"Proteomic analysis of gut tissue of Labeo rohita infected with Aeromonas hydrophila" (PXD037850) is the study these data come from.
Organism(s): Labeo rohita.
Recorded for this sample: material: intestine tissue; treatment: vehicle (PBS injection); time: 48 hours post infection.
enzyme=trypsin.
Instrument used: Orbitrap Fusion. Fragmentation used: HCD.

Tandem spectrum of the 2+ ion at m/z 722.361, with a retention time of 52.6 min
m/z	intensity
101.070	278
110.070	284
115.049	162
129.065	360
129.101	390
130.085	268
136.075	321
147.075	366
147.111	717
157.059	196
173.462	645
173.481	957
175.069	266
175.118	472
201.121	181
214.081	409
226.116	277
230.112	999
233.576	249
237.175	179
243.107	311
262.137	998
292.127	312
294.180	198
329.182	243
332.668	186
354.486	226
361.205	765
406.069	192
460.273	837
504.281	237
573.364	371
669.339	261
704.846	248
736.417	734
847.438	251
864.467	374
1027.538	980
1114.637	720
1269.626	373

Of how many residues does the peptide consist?
The peptide is 13 residues long.

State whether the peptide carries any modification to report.
No modifications to list.

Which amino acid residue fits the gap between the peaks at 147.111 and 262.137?
A difference of 115.026 is observed; it matches aspartate (D), residue mass 115.027.

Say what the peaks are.
147.111 y1; 262.137 y2; 361.205 y3; 460.273 y4; 736.417 y6; 864.467 y7; 1027.538 y8; 1269.626 y11; 175.069 b2; 129.101 y1-H2O; 130.085 y1-NH3; 157.059 b2-H2O; 214.081 b3-H2O; 147.075 a2; 115.049 int. GG; 243.107 int. GGQ; 292.127 int. QY; 504.281 int. QYIV; 101.070 Imm-Q; 136.075 Imm-Y

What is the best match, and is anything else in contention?
SSGGQYQYIVVDK - 99%

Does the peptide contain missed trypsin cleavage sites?
There are none.

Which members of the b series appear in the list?
b2.